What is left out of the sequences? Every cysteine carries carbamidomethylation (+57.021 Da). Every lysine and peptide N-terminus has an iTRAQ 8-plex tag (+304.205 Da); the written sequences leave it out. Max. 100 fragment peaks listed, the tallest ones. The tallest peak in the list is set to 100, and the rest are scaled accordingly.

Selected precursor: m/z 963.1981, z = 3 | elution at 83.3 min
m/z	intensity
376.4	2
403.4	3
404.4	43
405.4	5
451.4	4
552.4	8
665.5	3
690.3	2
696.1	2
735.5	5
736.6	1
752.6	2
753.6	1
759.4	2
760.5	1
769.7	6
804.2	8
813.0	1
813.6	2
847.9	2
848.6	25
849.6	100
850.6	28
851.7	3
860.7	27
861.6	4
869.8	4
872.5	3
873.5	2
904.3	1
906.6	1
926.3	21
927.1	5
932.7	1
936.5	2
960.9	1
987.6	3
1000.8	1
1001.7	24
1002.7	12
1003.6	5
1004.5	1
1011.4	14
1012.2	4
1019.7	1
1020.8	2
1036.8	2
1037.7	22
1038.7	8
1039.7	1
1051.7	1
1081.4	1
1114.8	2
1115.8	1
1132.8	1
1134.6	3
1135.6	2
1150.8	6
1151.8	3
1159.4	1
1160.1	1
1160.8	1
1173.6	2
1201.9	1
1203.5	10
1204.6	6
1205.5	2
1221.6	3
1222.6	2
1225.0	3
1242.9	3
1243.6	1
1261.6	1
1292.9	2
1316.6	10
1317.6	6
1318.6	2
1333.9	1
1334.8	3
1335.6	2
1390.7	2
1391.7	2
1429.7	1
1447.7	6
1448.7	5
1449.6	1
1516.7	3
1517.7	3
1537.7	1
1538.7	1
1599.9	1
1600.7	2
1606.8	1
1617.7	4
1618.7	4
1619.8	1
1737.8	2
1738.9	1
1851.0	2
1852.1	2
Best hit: VPSFLPNSDEFSLLSTPSITK (confidence 0.99)
Modified residues: only the fixed ones
Molecular formula: C118[13C]14H211N29[15N]2O40
Calculated monoisotopic mass: 2886.5840 Da
Explained intensity: 57%
Backbone bonds with an ion: 11 of 20
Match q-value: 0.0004
Source protein: A-kinase anchor protein 13 (Akap13, F1M3G7)
Explained peaks:
376.4: a1
404.4: b1
405.4: b1 M+1
451.4: y1
552.4: y2
665.5: y3
752.6: y4
753.6: y4 M+1
769.7: b11 2+
804.2: b12-H2O 2+
848.6: b5
849.6: y5
850.6: y5 M+1
860.7: b13-H2O 2+
869.8: b13 2+
926.3: b14 2+
1037.7: y7
1038.7: y7 M+1
1242.9: y20 2+
1390.7: b10
1391.7: b10 M+1

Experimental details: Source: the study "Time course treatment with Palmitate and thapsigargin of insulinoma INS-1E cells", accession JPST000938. The analysed material came from Rattus rattus. Recorded for this sample: material: INS-1E insulinoma cells; strain: INS-1E. Proteins were digested with trypsin. Spectra were recorded on LTQ Orbitrap Velos using CID fragmentation. Fragment tolerance: 0.5 m/z.